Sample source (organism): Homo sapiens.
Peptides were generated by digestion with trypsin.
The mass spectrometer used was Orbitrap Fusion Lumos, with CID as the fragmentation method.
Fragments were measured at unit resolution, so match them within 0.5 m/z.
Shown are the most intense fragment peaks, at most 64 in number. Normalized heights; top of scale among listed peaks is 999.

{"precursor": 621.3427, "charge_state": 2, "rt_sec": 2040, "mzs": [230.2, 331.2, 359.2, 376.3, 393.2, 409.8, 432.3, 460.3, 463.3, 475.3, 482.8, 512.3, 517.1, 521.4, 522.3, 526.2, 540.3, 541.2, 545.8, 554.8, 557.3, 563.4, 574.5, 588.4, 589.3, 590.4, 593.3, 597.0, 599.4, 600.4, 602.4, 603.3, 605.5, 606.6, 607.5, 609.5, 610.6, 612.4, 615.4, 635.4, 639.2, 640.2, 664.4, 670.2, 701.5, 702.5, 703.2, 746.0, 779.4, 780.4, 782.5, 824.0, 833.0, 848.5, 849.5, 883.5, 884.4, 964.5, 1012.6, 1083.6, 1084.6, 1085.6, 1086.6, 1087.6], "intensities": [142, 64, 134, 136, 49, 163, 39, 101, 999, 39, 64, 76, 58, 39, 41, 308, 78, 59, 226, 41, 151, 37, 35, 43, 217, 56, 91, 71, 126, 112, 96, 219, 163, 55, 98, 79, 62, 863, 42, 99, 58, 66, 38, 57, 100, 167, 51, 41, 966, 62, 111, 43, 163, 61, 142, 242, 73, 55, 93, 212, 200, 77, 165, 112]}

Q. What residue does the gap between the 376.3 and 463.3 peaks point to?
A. Gap 87.0: serine (S), residue mass 87.0.

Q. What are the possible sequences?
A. [TMT6plex]-ETFGDSK[TMT6plex]
Confidence: very high, 98%

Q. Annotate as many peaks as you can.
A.
376.3: y1
463.3: y2
635.4: y4
782.5: y5
883.5: y6
359.2: b1
460.3: b2
664.4: b4
779.4: b5
589.3: b3-H2O
848.5: b6-H2O
331.2: a1
432.3: a2
612.4: prec-H2O(2+)
590.4: b3-H2O M+1
780.4: b5 M+1
884.4: y6 M+1

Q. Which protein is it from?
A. Alpha-1,3-mannosyl-glycoprotein 4-beta-N-acetylglucosaminyltransferase A (MGAT4A, Q9UM21), residues 223 to 229.